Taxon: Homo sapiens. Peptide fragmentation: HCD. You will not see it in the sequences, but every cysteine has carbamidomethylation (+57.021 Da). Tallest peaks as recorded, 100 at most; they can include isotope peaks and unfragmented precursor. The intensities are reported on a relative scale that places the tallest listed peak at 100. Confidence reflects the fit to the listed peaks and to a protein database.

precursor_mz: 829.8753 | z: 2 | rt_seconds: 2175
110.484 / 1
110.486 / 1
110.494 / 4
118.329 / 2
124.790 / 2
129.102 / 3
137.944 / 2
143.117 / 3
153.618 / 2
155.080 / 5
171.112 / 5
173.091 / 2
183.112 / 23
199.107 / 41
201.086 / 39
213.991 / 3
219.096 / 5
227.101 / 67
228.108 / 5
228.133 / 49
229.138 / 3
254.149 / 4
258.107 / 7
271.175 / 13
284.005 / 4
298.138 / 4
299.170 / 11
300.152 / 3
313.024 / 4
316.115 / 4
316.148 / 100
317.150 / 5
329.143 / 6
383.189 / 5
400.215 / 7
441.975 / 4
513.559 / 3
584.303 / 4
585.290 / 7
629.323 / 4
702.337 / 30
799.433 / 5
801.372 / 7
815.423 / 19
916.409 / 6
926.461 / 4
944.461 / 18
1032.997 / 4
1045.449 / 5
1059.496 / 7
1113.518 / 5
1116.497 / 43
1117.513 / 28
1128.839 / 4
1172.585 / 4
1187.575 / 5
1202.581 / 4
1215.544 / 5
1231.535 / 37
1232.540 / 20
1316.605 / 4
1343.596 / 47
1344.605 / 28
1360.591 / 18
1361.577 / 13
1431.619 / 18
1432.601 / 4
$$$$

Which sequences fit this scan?
GAVAEDGDELRTEPEA
Probability correct: 99%

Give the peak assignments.
- 316.148: y3
- 227.101: internal-EP
- 228.133: b3
- 1343.596: b13
- 1116.497: y10
- 199.107: internal-EP-CO
- 201.086: y2-H2O
- 1231.535: y11
- 702.337: y6
- 1344.605: b13 iso1
- 1232.540: y11 iso1
- 815.423: y7
- 944.461: y8
- 1360.591: y12
- 1431.619: y13
- 271.175: a4
- 299.170: b4
- 801.372: y15(2+)
- 1059.496: y9
- 171.112: internal-AV
- 317.150: y3 iso1
- 1113.518: b11
- 219.096: y2
- 316.115: internal-AED
- 298.138: y3-H2O
- 926.461: y8-H2O
- 300.152: internal-VAE
- 229.138: b3 iso1
- 143.117: internal-AV-CO

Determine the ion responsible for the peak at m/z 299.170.
m/z 299.170: b4, the first 4 residues (GAVA), charge 1+.

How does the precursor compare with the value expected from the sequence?
Against the calculated m/z of 829.8788, the error is -4.3 ppm.

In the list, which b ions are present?
b3, b4, b11 and b13.

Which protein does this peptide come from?
DNA repair nuclease/redox regulator APEX1 (APEX1, P27695), residues 8 to 23.